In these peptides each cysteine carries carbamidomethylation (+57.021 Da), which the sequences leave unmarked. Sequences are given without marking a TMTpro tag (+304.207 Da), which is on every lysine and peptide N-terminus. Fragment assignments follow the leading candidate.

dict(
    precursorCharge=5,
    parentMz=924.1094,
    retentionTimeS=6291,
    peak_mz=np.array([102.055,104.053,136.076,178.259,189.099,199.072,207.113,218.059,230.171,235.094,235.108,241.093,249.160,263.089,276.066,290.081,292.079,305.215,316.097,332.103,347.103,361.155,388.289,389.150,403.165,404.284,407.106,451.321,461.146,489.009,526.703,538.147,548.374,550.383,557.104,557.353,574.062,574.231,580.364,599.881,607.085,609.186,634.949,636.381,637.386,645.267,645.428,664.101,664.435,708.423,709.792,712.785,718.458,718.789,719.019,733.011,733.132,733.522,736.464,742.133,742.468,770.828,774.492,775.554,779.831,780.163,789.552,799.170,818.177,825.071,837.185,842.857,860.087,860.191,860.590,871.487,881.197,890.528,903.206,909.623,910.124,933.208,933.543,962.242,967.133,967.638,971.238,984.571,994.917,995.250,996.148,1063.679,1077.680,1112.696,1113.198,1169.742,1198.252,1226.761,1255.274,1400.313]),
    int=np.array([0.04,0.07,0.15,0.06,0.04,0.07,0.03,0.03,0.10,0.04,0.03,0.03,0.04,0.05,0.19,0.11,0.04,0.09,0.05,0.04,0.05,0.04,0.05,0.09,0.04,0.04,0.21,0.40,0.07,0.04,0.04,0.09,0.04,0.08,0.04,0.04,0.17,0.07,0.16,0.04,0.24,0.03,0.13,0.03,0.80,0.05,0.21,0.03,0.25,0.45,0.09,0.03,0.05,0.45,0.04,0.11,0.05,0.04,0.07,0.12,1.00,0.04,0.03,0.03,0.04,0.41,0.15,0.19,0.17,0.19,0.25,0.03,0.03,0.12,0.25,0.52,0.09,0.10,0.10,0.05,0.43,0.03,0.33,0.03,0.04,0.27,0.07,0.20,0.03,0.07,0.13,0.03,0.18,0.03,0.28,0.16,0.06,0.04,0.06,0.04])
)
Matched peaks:
- 451.32: y1+ +K
- 580.36: y2+ +E
- 637.39: y3+ +G
- 708.42: y4+ +A
- 871.49: y5+ +Y
- 984.57: y6+ +I
- 404.28: b1+ +V
- 634.95: b3++ +KK
- 733.01: b5++ +PV
- 489.01: b5+++
- 789.55: b6++ +I
- 526.70: b6+++
- 825.07: b7++ +A
- 550.38: b7+++
- 860.59: b8++ +A
- 574.06: b8+++
- 910.12: b9++ +V
- 607.09: b9+++
- 967.64: b10++ +N(deam)
- 645.43: b10+++
- 996.15: b11++ +G
- 664.44: b11+++
- 1077.68: b12++ +Y
- 718.79: b12+++
- 1113.20: b13++ +A
- 742.47: b13+++
- 1169.74: b14++ +L
- 780.16: b14+++
- 1198.25: b15++ +G
- 799.17: b15+++
- 1226.76: b16++ +G
- 818.18: b16+++
- 1255.27: b17++ +G
- 837.19: b17+++
- 890.53: b18+++ +C
- 933.54: b19+++ +E
- 971.24: b20+++ +L
- 994.92: b21+++ +A
- 207.11: internal YA-CO
- 218.06: internal GC
- 235.09: internal MM-CO
- 235.11: internal YA
- 263.09: internal MM
- 276.07: internal CD
- 290.08: internal CE
- 292.08: internal MC
- 332.10: internal GGGC
- 347.10: internal GCE
- 389.15: internal CDI
- 403.17: internal CEL
- 407.11: internal MCD
- 538.15: internal MMCD
- 102.06: immonium E
- 104.05: immonium M
- 136.08: immonium Y
- 305.22: tag ion
- 995.25: b21+++ 13C
Possible peptides:
#1 VKKPVIAAVN(deam)GYALGGGCELAMMCDIIYAGEK (98%)
Mods: deamidation on N10; Calculated monoisotopic mass: 4615.5032 Da; Precursor error: +1.6 ppm; Bonds covered: 25 of 31; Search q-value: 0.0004; From protein: Enoyl-CoA hydratase, mitochondrial (Echs1, Q8BH95); Position in protein: 126-157; Species: Mus musculus; Order taken from the database: P4-V5, M22-I26

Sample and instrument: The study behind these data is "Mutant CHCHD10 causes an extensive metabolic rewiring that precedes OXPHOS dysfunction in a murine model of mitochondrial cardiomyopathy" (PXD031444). The sample derives from Mus musculus. Cleaved with trypsin. Fragmentation was carried out by HCD, with Orbitrap Fusion Lumos as the instrument.